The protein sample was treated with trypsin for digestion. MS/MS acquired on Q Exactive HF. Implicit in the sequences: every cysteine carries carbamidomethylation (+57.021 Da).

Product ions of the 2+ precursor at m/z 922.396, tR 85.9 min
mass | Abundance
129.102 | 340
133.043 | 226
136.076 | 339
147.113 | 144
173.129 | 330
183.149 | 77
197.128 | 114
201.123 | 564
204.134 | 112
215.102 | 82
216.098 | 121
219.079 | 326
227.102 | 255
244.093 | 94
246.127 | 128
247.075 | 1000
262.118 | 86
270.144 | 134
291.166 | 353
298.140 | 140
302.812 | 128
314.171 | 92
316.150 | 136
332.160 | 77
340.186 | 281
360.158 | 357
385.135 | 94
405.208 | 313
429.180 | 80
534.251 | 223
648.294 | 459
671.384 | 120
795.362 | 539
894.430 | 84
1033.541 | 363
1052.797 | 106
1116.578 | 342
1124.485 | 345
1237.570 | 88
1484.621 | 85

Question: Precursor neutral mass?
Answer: 1842.777 Da. Working: subtract the proton mass 1.00728 from the m/z, then multiply by 2.

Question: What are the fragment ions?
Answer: 129.102 -> y1-H2O; 133.043 -> imm(C(cam)); 147.113 -> y1; 173.129 -> internal IS-CO; 201.123 -> internal IS; 204.134 -> y2; 215.102 -> internal DV; 216.098 -> internal NE-CO; 219.079 -> a2; 244.093 -> internal NE; 247.075 -> b2; 262.118 -> internal FN; 291.166 -> y3; 298.140 -> internal DIS-H2O; 316.150 -> internal DIS; 332.160 -> a3; 360.158 -> b3; 405.208 -> y4; 429.180 -> b4-H2O; 534.251 -> y5; 648.294 -> y6; 795.362 -> y7; 894.430 -> y8; 1124.485 -> y10; 1237.570 -> y11; 1484.621 -> y13

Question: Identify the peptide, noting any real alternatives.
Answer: MDISCIDDVFNENSGK
Certainty: high, 99%
Next best: none

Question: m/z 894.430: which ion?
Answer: The peak at m/z 894.430 comes from y8, that is, the last 8 residues (VFNENSGK), charge 1+.

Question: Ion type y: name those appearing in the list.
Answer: y1, y2, y3, y4, y5, y6, y7, y8, y10, y11 and y13.